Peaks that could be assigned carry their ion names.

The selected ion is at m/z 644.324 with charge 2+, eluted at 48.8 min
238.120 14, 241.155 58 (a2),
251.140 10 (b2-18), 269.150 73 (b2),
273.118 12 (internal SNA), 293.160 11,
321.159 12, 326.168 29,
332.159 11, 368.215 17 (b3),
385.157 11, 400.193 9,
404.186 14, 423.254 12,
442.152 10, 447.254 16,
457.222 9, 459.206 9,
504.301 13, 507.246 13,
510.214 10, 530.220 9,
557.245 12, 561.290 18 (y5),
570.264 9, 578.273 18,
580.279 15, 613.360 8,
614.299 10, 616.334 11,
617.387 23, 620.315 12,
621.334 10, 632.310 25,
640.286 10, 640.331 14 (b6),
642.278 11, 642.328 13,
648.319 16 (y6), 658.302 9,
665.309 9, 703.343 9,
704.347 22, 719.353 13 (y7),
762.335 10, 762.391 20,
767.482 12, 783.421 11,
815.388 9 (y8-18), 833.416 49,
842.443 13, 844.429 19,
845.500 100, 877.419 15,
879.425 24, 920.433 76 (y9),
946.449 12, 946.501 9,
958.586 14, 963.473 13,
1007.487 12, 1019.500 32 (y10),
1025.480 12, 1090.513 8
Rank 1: (+26.02)-ELVSNASDALDK
Match probability: 85%
Intensity explained: 30% | Backbone bonds with an ion: 5 of 11 | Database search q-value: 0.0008 | Residues whose order the peaks leave open: E1-L2, S4-N5, D8-K12

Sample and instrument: The sample was sourced from Arabidopsis thaliana. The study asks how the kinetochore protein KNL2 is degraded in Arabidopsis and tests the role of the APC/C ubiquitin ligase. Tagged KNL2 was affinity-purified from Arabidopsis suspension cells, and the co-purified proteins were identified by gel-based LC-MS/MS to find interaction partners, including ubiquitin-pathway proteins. Recorded for this sample: extract: IgG bead affinity purification, in-gel tryptic digest. Cleaved with trypsin. Source instrument: maXis.